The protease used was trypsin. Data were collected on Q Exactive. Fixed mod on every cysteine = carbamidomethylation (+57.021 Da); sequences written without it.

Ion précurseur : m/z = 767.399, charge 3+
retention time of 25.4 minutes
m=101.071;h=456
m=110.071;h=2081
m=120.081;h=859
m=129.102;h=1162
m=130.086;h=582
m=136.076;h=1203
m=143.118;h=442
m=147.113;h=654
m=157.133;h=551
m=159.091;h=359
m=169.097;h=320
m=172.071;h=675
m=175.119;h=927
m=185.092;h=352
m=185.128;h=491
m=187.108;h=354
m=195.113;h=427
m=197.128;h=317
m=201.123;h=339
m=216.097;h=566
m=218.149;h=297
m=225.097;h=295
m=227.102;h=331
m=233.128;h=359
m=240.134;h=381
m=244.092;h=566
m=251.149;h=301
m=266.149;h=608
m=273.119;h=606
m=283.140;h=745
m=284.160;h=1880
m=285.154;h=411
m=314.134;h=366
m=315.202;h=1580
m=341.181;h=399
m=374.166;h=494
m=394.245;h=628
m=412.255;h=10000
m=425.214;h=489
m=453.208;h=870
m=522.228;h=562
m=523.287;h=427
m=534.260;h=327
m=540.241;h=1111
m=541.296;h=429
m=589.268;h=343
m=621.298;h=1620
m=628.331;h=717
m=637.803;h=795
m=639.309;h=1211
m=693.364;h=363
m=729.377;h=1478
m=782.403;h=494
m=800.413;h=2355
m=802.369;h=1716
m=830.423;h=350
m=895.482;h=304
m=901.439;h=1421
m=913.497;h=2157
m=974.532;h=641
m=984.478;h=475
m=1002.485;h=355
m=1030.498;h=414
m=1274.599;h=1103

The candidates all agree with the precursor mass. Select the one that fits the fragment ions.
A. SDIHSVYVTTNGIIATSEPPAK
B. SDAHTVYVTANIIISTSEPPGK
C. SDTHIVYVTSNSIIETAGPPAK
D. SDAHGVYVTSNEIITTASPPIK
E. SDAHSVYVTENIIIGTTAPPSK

Answer A: SDIHSVYVTTNGIIATSEPPAK.

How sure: secure, 99%
Labelled peaks: 147.113 [y1] | 218.149 [y2] | 315.202 [y3] | 412.255 [y4] | 541.296 [y5] | 628.331 [y6] | 729.377 [y7] | 800.413 [y8] | 913.497 [y9] | 453.208 [b4] | 540.241 [b5] | 639.309 [b6] | 802.369 [b7] | 901.439 [b8] | 1002.485 [b9] | 1274.599 [b12] | 637.803 [b12 2+] | 129.102 [y1-H2O] | 130.086 [y1-NH3] | 201.123 [y2-NH3] | 394.245 [y4-H2O] | 523.287 [y5-H2O] | 782.403 [y8-H2O] | 895.482 [y9-H2O] | 522.228 [b5-H2O] | 621.298 [b6-H2O] | 984.478 [b9-H2O] | 425.214 [a4] | 157.133 [internal-IA-CO] | 169.097 [internal-PA] | 172.071 [internal-NG] | 185.128 [internal-IA] | 187.108 [internal-SV] | 195.113 [internal-PP] | 216.097 [internal-TN] | 225.097 [internal-HS] | 227.102 [internal-EP] | 251.149 [internal-IH] | 266.149 [internal-PPA] | 273.119 [internal-TNG] | 285.154 [internal-NGI] | 314.134 [internal-SEP] | 374.166 [internal-TTNG] | 110.071 [imm H] | 136.076 [imm Y]